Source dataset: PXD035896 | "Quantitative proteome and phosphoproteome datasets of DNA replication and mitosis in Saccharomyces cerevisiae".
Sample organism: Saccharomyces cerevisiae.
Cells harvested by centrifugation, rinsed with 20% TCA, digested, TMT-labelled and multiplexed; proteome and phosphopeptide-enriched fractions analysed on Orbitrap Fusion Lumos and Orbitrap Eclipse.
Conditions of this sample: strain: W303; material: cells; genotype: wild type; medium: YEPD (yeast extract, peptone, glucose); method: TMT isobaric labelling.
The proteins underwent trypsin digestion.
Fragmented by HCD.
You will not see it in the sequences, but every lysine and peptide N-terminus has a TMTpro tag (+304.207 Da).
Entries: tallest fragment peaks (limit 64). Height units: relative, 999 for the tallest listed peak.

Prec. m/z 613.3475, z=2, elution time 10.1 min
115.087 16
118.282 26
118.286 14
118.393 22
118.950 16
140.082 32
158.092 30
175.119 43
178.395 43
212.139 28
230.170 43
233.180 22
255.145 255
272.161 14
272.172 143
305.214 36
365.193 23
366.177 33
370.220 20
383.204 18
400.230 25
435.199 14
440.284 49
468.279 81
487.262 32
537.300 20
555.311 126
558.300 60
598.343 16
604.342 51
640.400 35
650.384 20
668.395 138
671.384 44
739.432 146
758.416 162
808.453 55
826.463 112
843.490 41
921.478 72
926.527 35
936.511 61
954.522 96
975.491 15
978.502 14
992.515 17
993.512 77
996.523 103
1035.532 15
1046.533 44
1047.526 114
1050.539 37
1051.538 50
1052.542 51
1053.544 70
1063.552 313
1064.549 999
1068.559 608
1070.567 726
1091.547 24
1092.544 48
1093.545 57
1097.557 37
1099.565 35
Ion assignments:
y1-NH3 158.09
y1 175.12
y2-NH3 255.15
int SIA 272.16
y2 272.17
intact tag 305.21
y3-NH3 383.20
y3 400.23
a1 440.28
b1 468.28
y4 487.26
b2-H2O 537.30
b2 555.31
y5 558.30
precursor-H2O 2+ 604.34
a3 640.40
b3-H2O 650.38
b3 668.40
y6 671.38
b4 739.43
y7 758.42
b5-H2O 808.45
b5 826.46
a6 926.53
b6-H2O 936.51
b6 954.52
Hits:
* YSIASQPR (prob. 0.99)
Formula: C48[13C]7H89N13[15N]2O16
Calculated mass: 1224.6787 Da
Share of listed intensity explained: 32%
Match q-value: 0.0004
Protein: Single-stranded DNA-binding protein RIM1, mitochondrial (RIM1, P32445)
Order taken from the database: none